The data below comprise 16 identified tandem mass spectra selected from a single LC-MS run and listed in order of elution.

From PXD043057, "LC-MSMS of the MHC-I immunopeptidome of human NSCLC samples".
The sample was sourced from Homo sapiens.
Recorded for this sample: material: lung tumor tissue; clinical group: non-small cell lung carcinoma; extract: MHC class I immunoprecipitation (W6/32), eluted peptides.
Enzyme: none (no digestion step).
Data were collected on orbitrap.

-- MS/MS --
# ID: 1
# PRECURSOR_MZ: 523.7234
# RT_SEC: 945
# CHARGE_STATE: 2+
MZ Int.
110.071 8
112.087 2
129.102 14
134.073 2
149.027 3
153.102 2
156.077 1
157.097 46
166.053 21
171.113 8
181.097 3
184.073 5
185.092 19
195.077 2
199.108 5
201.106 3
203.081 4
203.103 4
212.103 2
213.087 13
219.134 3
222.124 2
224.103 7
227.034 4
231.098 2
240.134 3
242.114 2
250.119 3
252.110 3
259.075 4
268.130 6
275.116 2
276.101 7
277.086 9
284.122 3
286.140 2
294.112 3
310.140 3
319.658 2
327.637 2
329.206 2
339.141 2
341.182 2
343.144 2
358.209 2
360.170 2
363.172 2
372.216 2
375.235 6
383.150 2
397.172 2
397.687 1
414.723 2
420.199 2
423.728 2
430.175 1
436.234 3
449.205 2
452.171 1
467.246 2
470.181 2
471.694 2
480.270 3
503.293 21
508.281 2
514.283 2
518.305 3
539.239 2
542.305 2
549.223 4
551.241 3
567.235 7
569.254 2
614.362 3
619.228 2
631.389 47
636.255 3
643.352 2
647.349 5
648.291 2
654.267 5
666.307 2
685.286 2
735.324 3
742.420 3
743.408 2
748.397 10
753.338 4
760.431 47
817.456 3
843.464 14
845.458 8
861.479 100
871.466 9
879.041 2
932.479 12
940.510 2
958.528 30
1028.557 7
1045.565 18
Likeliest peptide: SPMNHSVQM[Oxidation] - 0.99
PTMs: oxidation on M9 | Theoretical neutral mass: 1045.4321 Da | Precursor error: +0.1 ppm | Order taken from the database: S1-P2, M3-N4
Annotated peaks:
110.07: H immonium
157.10: a2
166.05: y1
185.09: b2
275.12: b5-18^2
276.10: y2-18
277.09: y2-17
284.12: b5^2
294.11: y2
327.64: b6^2
339.14: int NHS
343.14: int PMN
383.15: int MNH
430.18: b4
470.18: int MNHS
471.69: y8-17^2
539.24: a5
549.22: b5-18
567.24: b5
636.26: b6-18
654.27: b6
666.31: int PMNHSV
735.32: b7-18
753.34: b7
Another precursor seems to contribute: SPTEKQRSL [z=2] - y2 219.13, b3 286.14, y3 375.24, y4 503.29, y5 631.39, y6 760.43, y7 861.48, y8 958.53

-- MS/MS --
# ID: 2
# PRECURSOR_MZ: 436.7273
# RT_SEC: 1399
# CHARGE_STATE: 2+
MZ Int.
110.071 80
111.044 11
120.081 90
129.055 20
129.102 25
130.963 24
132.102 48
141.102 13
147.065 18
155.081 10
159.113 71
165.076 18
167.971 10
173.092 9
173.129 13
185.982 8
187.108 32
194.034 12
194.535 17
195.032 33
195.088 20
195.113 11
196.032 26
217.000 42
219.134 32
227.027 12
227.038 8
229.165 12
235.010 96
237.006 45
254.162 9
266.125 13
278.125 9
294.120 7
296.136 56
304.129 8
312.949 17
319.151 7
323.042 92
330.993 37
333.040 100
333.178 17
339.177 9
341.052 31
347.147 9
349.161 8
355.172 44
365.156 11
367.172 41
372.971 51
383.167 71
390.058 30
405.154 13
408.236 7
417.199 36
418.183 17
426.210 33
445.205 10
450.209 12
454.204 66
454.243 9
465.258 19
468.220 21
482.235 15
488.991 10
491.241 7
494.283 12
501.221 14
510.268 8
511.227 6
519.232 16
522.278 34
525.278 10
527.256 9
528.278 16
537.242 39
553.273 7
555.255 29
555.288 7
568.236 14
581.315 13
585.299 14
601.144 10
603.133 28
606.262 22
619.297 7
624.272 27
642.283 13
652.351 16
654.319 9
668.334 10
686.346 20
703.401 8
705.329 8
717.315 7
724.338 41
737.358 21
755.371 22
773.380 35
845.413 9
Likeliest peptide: VSTGHATSL - 0.99
PTMs: none | Theoretical neutral mass: 871.4399 Da | Precursor error: +0.1 ppm | Order taken from the database: none
Annotated peaks:
110.07: H immonium
132.10: y1
159.11: a2
187.11: b2
219.13: y2
454.24: a5
482.24: b5
510.27: y5-18
525.28: a6
528.28: y5
553.27: b6
585.30: y6
654.32: b7
668.33: y7-18
686.35: y7
755.37: y8-18
773.38: y8

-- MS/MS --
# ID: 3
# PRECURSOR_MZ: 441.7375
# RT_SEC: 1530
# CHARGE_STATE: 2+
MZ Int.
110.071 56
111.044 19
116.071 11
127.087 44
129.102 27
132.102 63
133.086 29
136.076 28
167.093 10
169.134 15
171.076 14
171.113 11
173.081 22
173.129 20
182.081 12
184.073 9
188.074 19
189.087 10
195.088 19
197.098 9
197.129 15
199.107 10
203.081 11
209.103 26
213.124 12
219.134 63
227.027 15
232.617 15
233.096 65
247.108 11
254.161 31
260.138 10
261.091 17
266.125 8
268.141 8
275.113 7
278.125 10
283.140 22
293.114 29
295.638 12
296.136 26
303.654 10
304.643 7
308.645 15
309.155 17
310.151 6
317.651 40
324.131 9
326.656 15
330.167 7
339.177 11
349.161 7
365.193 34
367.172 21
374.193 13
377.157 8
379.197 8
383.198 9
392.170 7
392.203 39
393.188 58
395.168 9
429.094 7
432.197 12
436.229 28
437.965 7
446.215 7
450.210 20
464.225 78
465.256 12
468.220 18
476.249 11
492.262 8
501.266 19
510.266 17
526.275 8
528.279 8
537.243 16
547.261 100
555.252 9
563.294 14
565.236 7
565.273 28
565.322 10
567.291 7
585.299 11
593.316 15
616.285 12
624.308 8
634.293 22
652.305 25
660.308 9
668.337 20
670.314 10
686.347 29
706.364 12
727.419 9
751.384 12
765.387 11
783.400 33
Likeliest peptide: VPTGHATSL - 0.99
PTMs: none | Theoretical neutral mass: 881.4607 Da | Precursor error: -0.3 ppm | Order taken from the database: none
Annotated peaks:
110.07: H immonium
132.10: y1
169.13: a2
197.13: b2
219.13: y2
266.13: int GHA
278.13: int TGH-18
296.14: int TGH
310.15: int HAT
367.17: int TGHA
383.20: y8-18^2
392.20: y8^2
393.19: int PTGH
464.23: int PTGHA
492.26: b5
510.27: y5-18
528.28: y5
563.29: b6
565.27: int PTGHAT
567.29: y6-18
585.30: y6
668.34: y7-18
686.35: y7
765.39: y8-18
783.40: y8

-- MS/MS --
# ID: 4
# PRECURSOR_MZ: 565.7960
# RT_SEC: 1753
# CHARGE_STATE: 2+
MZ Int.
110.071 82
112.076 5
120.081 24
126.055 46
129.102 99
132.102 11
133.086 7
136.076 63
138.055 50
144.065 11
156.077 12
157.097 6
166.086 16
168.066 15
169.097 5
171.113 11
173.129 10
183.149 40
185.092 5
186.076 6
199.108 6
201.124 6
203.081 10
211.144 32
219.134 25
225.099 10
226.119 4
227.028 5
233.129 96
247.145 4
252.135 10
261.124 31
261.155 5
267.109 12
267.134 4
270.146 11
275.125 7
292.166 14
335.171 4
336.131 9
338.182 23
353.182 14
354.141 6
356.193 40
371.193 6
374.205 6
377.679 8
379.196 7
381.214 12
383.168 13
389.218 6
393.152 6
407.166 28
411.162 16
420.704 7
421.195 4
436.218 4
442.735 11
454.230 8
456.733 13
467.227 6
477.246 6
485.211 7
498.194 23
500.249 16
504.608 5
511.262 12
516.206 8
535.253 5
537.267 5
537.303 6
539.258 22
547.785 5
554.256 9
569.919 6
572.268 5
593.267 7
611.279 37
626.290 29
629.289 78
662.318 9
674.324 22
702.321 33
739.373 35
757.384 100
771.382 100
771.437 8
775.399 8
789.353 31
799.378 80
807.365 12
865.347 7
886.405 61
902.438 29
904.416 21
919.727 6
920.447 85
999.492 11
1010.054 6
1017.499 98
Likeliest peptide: LPYKGSEHSL - 0.99
PTMs: none | Theoretical neutral mass: 1129.5768 Da | Precursor error: +0.6 ppm | Order taken from the database: S6-E7
Annotated peaks:
110.07: H immonium
132.10: y1
136.08: Y immonium
183.15: a2
201.12: y2-18
211.14: b2
219.13: y2
225.10: int HS
233.13: int PY-28
261.12: int PY
267.11: int EH
292.17: int YK
336.13: int SEH-18
338.18: y3-18
354.14: int SEH
356.19: y3
374.21: b3
379.20: y7^2
389.22: int PYK
411.16: int GSEH
436.22: int YKGS
456.73: b8^2
467.23: y4-18
500.25: b9^2
554.26: y5-18
572.27: y5
611.28: y6-18
629.29: y6
662.32: int PYKGSE
739.37: y7-18
757.38: y7
775.40: b7
902.44: y8-18
920.45: y8
999.49: b9
1017.50: y9

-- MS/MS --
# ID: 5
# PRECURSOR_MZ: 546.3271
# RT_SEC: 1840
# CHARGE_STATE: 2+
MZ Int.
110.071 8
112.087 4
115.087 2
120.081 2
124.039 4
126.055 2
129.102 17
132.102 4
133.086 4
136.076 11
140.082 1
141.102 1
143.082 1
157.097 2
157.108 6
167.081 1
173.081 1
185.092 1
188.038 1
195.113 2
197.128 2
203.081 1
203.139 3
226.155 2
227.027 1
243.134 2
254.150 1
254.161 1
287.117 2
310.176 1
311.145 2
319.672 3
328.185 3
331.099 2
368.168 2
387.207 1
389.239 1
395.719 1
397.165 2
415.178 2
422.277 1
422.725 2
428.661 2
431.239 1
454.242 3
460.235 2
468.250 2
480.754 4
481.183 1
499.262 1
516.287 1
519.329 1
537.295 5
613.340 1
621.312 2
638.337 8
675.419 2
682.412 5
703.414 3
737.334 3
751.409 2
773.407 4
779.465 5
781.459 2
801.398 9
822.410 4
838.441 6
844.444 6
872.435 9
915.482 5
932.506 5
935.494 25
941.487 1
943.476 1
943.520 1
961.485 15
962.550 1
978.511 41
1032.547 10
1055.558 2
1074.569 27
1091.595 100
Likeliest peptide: KPSPPPVKEL - 0.90
PTMs: none | Theoretical neutral mass: 1090.6386 Da | Precursor error: +0.9 ppm | Order taken from the database: K1-P2, P6-V7, K8-E9
Annotated peaks:
132.10: y1
226.16: b2
243.13: y2-18
254.15: b5^2
389.24: y3
675.42: a7
682.41: y6
703.41: b7
779.47: y7
943.52: b9-17

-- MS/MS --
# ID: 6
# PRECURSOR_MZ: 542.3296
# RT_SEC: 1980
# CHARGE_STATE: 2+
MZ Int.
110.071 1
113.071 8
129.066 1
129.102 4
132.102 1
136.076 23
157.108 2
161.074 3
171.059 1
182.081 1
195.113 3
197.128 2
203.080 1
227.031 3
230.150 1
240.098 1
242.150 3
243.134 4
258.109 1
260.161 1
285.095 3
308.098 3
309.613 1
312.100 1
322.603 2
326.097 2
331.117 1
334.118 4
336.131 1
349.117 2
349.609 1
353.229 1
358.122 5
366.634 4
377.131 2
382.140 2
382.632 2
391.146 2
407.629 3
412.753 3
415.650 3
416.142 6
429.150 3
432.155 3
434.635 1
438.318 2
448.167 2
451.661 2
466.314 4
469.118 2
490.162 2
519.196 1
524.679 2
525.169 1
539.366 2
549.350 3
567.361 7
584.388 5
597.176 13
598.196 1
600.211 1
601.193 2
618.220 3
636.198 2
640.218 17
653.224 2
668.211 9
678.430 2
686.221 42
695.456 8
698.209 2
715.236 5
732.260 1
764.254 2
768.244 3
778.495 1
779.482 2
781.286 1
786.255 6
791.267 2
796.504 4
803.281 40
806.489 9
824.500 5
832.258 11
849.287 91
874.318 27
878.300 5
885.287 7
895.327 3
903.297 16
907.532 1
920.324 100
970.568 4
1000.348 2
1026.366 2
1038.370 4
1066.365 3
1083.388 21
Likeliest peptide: RPVLTKEQL - 0.90
PTMs: none | Theoretical neutral mass: 1082.6448 Da | Precursor error: -0.1 ppm | Order taken from the database: R1-V3
Annotated peaks:
132.10: y1
242.15: y2-18
243.13: y2-17
260.16: y2
353.23: b3
412.75: b7^2
438.32: a4
466.31: b4
539.37: a5
549.35: b5-18
567.36: b5
678.43: b6-17
695.46: b6
796.50: a7
806.49: b7-18
824.50: b7

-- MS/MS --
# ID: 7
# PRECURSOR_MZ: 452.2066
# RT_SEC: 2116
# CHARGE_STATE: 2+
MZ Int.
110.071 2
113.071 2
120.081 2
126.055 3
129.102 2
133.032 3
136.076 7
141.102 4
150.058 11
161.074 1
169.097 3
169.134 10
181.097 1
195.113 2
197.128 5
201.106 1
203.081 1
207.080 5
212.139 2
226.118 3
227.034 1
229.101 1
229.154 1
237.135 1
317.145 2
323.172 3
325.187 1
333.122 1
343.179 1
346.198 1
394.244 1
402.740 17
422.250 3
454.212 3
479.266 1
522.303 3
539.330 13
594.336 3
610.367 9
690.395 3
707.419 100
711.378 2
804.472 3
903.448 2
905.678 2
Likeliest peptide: MPPQVGSGM - 0.90
PTMs: none | Theoretical neutral mass: 902.3990 Da | Precursor error: -0.4 ppm | Order taken from the database: M1-P2, P3-Q4, V5-S7
Annotated peaks:
150.06: y1
201.11: a2
207.08: y2
229.10: b2
333.12: y4-18
454.21: b4
Another precursor seems to contribute: VPPAPRGPL [z=2] - b2 197.13, y2 229.15, y5 539.33, y6 610.37, y7 707.42, y8 804.47

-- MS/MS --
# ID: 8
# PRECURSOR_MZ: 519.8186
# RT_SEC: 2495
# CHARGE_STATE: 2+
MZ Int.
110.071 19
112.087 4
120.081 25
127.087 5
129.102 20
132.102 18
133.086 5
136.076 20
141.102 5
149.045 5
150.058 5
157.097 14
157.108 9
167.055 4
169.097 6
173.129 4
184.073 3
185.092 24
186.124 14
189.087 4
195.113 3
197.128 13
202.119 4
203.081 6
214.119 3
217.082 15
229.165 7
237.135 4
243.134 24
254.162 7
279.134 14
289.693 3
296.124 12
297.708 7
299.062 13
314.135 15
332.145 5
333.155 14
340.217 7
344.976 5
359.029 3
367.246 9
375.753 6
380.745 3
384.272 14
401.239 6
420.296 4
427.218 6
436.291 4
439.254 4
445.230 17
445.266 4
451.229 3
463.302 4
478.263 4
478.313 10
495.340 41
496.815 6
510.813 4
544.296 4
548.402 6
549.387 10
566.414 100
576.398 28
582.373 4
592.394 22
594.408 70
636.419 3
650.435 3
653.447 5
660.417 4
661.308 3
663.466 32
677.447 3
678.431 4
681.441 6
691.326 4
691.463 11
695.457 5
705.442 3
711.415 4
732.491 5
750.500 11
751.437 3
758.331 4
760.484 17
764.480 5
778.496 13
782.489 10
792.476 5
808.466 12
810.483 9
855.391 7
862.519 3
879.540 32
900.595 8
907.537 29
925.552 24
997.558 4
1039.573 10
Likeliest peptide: RPLKVPSEL - 0.99
PTMs: none | Theoretical neutral mass: 1037.6233 Da | Precursor error: -0.7 ppm | Order taken from the database: R1-P2
Annotated peaks:
112.09: R-17 immonium
132.10: y1
237.14: b2-17
243.13: y2-18
254.16: b2
296.12: int PSE-18
297.71: b5^2
314.14: int PSE
367.25: b3
380.75: b7-18^2
427.22: y4-18
445.23: y4
445.27: b8-18^2
478.31: b4-17
495.34: b4
510.81: p-18^2
544.30: y5
566.41: a5
576.40: b5-18
594.41: b5
663.47: a6
691.46: b6
750.50: a7
760.48: b7-18
778.50: b7
879.54: a8
907.54: b8

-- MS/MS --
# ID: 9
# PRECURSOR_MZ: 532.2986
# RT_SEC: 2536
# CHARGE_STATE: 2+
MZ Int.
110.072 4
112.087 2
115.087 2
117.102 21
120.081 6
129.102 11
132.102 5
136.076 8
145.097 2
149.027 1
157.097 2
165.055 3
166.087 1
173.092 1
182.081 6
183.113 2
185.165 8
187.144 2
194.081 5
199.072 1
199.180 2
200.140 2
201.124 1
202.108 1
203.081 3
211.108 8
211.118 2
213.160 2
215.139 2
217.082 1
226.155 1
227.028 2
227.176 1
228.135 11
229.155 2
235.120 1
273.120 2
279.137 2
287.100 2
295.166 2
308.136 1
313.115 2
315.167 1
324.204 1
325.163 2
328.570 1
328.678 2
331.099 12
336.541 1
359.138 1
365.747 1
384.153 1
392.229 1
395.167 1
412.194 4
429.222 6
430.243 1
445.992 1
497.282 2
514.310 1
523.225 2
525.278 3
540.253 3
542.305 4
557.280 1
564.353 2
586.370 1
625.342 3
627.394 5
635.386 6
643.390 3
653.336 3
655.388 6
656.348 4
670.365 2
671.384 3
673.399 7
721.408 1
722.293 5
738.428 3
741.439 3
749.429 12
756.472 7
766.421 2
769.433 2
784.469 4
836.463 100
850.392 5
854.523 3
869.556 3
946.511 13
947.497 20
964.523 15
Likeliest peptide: VQSNARLLY - 0.99
PTMs: none | Theoretical neutral mass: 1062.5822 Da | Precursor error: +0.4 ppm | Order taken from the database: none
Annotated peaks:
112.09: R-17 immonium
136.08: Y immonium
182.08: y1
199.18: int LL-28
200.14: a2
211.11: b2-17
227.18: int LL
228.14: b2
273.12: int SNA
295.17: y2
315.17: b3
328.68: b6^2
429.22: int SNAR
564.35: y4
635.39: y5
656.35: b6
741.44: a7
749.43: y6
769.43: b7
836.46: y7
946.51: y8-18
947.50: y8-17
964.52: y8

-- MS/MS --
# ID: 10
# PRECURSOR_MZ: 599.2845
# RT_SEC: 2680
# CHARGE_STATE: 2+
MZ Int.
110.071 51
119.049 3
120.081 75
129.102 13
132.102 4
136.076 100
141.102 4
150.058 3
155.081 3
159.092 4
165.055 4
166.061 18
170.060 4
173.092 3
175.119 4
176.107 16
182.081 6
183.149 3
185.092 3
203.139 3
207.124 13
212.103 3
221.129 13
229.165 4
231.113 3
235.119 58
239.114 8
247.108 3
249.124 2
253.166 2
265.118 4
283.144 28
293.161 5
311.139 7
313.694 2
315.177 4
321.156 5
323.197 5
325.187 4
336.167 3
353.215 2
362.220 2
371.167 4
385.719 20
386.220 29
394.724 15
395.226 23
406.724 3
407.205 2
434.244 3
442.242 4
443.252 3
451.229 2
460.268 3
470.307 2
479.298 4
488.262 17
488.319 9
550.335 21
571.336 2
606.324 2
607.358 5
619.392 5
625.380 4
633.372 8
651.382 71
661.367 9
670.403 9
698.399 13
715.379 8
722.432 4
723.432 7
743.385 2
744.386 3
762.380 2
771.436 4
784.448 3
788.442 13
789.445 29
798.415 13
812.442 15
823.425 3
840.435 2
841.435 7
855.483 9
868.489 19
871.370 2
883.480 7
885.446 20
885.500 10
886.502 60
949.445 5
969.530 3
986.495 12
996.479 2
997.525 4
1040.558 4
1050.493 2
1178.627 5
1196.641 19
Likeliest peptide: FTSM[Oxidation]TRLYY - 0.90
PTMs: oxidation on M4 | Theoretical neutral mass: 1196.5536 Da | Precursor error: +0.7 ppm | Order taken from the database: S3-M4, T5-Y8
Annotated peaks:
120.08: F immonium
136.08: Y immonium
182.08: y1
221.13: a2
231.11: b2-18
249.12: b2
715.38: y5
798.42: y6-64
885.45: y7-64
949.45: y7
986.50: y8-64
1050.49: y8

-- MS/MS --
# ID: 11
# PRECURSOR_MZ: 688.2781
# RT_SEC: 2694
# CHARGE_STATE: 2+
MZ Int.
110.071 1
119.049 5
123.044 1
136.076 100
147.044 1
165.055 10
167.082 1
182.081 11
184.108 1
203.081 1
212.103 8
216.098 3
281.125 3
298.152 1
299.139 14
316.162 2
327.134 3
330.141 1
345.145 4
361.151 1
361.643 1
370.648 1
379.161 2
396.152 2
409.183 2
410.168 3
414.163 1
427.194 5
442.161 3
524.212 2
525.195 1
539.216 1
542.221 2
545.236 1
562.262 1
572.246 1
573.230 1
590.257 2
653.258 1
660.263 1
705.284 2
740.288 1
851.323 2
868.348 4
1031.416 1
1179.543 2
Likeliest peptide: YYDPNSQYYY - 0.99
PTMs: none | Theoretical neutral mass: 1374.5404 Da | Precursor error: +0.9 ppm | Order taken from the database: none
Annotated peaks:
136.08: Y immonium
182.08: y1
184.11: int PN-28
212.10: int PN
216.10: int SQ
299.14: a2
327.13: b2
330.14: int NSQ
345.15: y2
361.15: int SQY-18
379.16: int SQY
414.16: a3
427.19: int PNSQ
442.16: b3
539.22: b4
542.22: int SQYY
590.26: int PNSQY
653.26: b5
705.28: y5-18
740.29: b6
851.32: b7-17
868.35: b7
1031.42: b8

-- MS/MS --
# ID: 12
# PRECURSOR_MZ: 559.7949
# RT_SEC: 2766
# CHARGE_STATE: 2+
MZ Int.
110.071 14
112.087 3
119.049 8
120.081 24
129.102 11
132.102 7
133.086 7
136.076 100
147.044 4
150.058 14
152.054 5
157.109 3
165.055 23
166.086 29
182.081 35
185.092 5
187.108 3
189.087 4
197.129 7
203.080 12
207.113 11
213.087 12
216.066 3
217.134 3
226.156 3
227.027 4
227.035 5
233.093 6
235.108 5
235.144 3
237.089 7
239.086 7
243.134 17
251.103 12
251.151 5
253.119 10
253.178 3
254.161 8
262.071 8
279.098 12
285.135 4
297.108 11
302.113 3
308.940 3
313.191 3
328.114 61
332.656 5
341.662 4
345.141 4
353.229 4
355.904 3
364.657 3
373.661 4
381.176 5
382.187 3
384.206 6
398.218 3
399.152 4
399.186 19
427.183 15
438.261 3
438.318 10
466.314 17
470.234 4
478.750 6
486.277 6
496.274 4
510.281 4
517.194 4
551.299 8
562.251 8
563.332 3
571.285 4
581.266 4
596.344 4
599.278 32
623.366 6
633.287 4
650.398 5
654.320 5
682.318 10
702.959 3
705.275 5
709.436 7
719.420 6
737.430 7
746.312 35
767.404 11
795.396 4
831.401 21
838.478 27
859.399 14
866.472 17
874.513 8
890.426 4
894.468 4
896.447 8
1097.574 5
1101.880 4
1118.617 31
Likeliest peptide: RPVLPSSESF - 0.90
PTMs: none | Theoretical neutral mass: 1117.5768 Da | Precursor error: -1.4 ppm | Order taken from the database: R1-P2, P5-S6
Annotated peaks:
112.09: R-17 immonium
120.08: F immonium
166.09: y1
235.11: y2-18
253.12: y2
254.16: b2
353.23: b3
438.32: a4
466.31: b4
650.40: b6
709.44: a7
719.42: b7-18
737.43: b7
838.48: a8
866.47: b8
Another precursor seems to contribute: RPSEEM[Oxidation]LEL [z=2] - y1 132.10, b4 470.23, b5 599.28, b6 746.31, b7 859.40

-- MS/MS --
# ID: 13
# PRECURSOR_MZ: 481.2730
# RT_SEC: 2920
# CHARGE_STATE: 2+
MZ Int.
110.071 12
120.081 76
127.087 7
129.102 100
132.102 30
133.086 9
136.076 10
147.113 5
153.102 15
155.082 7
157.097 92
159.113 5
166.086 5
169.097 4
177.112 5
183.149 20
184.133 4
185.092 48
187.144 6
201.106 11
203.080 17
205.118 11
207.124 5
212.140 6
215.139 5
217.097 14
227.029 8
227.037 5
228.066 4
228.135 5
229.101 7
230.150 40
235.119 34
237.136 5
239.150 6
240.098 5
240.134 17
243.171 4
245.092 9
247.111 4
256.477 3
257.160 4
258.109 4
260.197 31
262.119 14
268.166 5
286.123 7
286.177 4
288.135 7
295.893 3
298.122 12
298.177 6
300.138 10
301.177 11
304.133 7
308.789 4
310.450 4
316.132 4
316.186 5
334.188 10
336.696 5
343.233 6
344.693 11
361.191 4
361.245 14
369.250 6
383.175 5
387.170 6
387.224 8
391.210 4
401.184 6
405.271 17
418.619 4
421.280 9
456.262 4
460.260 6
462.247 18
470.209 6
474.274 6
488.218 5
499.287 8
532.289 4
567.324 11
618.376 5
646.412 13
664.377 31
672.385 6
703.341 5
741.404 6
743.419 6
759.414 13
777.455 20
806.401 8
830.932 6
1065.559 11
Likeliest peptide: SPMATITKI - 0.99
PTMs: none | Theoretical neutral mass: 960.5314 Da | Precursor error: +0.0 ppm | Order taken from the database: S1-P2
Annotated peaks:
132.10: y1
157.10: a2
185.09: b2
243.17: y2-17
260.20: y2
268.17: int ATI-18
286.12: int MAT-18
286.18: int ATI
288.14: a3
298.12: b3-18
298.18: int TIT-18
300.14: int PMA
304.13: int MAT
316.13: b3
316.19: int TIT
343.23: y3-18
361.25: y3
387.17: b4
387.22: int ATIT
401.18: int PMAT
470.21: b5-18
488.22: b5
646.41: y6
777.46: y7

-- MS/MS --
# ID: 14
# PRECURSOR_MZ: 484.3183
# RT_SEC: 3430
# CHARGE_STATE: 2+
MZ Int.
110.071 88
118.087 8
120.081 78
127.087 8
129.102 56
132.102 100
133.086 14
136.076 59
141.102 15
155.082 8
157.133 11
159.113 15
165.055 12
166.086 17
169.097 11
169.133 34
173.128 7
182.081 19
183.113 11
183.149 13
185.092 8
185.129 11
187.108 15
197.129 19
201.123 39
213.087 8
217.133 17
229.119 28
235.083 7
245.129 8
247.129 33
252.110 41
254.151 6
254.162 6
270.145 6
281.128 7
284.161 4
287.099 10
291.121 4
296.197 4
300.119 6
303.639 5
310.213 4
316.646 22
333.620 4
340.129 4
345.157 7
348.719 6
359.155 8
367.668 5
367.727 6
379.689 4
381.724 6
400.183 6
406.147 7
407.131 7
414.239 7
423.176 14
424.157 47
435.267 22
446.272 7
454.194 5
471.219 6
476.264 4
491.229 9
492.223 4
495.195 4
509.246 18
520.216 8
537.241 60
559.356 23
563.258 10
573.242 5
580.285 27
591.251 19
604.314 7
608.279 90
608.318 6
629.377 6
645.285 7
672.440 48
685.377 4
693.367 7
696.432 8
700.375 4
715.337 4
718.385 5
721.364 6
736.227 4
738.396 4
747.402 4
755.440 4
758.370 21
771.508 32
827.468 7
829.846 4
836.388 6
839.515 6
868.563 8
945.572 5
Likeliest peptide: VPVIISRAL - 0.99
PTMs: none | Theoretical neutral mass: 966.6226 Da | Precursor error: -0.6 ppm | Order taken from the database: S6-A8
Annotated peaks:
132.10: y1
169.13: a2
185.13: y2-18
197.13: b2
296.20: b3
446.27: y4
559.36: y5
672.44: y6
771.51: y7
868.56: y8

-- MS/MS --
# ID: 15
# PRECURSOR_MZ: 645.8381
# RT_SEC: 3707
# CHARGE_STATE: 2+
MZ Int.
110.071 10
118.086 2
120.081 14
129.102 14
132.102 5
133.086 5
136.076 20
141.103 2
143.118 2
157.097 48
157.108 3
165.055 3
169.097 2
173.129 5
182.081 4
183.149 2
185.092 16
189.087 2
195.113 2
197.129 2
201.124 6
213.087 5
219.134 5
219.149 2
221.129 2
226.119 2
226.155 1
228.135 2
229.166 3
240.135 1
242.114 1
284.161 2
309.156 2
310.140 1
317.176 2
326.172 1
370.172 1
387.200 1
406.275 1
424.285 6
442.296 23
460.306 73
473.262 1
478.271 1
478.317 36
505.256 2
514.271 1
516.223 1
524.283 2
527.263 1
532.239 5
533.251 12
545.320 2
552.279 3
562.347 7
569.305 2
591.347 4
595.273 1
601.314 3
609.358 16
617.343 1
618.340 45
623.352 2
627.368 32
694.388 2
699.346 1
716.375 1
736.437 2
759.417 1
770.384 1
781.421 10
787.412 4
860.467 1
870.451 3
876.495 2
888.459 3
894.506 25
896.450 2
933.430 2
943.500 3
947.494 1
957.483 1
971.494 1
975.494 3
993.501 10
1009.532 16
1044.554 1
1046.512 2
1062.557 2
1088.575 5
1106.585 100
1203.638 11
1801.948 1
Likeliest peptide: SPPDISRFATSL - 0.99
PTMs: none | Theoretical neutral mass: 1289.6616 Da | Precursor error: +0.1 ppm | Order taken from the database: R7-A9
Annotated peaks:
120.08: F immonium
132.10: y1
157.10: a2
185.09: b2
201.12: y2-18
219.13: y2
310.14: int PPD
326.17: int PDI
569.31: int PDISR
694.39: y6
716.38: int PDISRF
781.42: y7
876.50: y8-18
894.51: y8
943.50: a9
971.49: b9
1009.53: y9
1088.58: y10-18
1106.59: y10
1203.64: y11

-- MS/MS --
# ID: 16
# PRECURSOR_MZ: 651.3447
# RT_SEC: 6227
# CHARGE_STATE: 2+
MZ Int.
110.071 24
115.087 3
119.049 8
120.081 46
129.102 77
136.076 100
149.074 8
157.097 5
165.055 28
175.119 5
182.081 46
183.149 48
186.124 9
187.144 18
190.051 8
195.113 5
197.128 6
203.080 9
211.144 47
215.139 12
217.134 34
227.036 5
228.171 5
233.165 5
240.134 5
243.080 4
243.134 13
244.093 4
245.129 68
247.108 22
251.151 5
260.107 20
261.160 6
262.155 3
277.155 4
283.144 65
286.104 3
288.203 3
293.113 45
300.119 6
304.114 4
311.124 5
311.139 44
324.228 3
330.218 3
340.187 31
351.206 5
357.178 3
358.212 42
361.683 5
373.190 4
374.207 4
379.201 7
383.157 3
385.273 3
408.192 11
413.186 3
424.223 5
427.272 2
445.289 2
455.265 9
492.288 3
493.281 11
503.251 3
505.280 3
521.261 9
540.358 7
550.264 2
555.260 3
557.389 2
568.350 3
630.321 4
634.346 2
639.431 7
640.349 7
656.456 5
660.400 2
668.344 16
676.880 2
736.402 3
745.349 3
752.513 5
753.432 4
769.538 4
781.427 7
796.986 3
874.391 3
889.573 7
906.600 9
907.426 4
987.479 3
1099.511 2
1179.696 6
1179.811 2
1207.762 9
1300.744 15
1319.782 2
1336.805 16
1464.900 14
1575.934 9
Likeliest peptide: YFIPFLPLEY - 0.99
PTMs: none | Theoretical neutral mass: 1300.6744 Da | Precursor error: +0.4 ppm | Order taken from the database: Y1-F2, P4-F5, P7-L8
Annotated peaks:
120.08: F immonium
136.08: Y immonium
182.08: y1
283.14: a2
293.11: y2-18
311.12: y2
311.14: b2
324.23: int LPL
340.19: int PLE
358.21: int FIP
424.22: b3
455.27: int PFLP
503.25: y4-18
505.28: int FIPF
521.26: y4
568.35: int PFLPL
634.35: y5
640.35: a5
668.34: b5
753.43: a6
781.43: b6